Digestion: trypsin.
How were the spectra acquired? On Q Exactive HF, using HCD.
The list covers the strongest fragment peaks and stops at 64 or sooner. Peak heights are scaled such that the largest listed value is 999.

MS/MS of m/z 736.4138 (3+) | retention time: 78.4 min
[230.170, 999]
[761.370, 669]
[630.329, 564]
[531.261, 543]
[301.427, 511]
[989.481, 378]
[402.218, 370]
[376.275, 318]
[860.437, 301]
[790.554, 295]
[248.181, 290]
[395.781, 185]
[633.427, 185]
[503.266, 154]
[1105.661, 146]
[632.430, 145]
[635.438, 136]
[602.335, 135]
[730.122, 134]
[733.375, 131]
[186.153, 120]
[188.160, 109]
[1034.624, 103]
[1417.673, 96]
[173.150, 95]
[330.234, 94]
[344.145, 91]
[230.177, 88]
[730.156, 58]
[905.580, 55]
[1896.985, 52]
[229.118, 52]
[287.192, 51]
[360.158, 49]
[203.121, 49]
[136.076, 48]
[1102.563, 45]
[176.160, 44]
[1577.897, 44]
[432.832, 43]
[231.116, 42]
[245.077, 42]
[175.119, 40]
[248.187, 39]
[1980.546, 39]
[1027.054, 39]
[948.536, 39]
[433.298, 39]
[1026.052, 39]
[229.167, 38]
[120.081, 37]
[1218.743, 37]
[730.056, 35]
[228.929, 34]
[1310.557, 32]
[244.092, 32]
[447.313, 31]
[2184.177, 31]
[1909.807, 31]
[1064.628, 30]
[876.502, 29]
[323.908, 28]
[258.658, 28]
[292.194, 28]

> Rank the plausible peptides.
  [TMT6plex]-GDEVMVELAEN[Deamidated]GK[TMT6plex]K[TMT6plex]	0.99

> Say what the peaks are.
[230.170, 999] whole tag
[761.370, 669] b5
[630.329, 564] b4
[531.261, 543] b3
[301.427, 511] unknown
[989.481, 378] b7
[402.218, 370] b2
[376.275, 318] y1
[860.437, 301] b6
[790.554, 295] y3
[248.181, 290] unknown
[395.781, 185] y3^2
[633.427, 185] unknown
[503.266, 154] a3
[1105.661, 146] y6
[632.430, 145] unknown
[635.438, 136] unknown
[602.335, 135] a4
[730.122, 134] unknown
[733.375, 131] a5
[186.153, 120] unknown
[188.160, 109] unknown
[1034.624, 103] y5
[1417.673, 96] b11
[173.150, 95] unknown
[330.234, 94] unknown
[344.145, 91] int DEV
[230.177, 88] unknown
[730.156, 58] unknown
[905.580, 55] y4
[1896.985, 52] unknown
[229.118, 52] int EV
[287.192, 51] b1
[360.158, 49] int EVM
[203.121, 49] int VM-CO
[136.076, 48] unknown
[1102.563, 45] b8
[176.160, 44] unknown
[1577.897, 44] y10
[432.832, 43] unknown
[231.116, 42] int VM
[245.077, 42] int DE
[175.119, 40] unknown
[248.187, 39] unknown
[1980.546, 39] unknown
[1027.054, 39] unknown
[948.536, 39] unknown
[433.298, 39] unknown
[1026.052, 39] unknown
[229.167, 38] unknown
[120.081, 37] unknown
[1218.743, 37] y7
[730.056, 35] unknown
[228.929, 34] unknown
[1310.557, 32] unknown
[244.092, 32] unknown
[447.313, 31] unknown
[2184.177, 31] unknown
[1909.807, 31] unknown
[1064.628, 30] unknown
[876.502, 29] unknown
[323.908, 28] unknown
[258.658, 28] unknown
[292.194, 28] unknown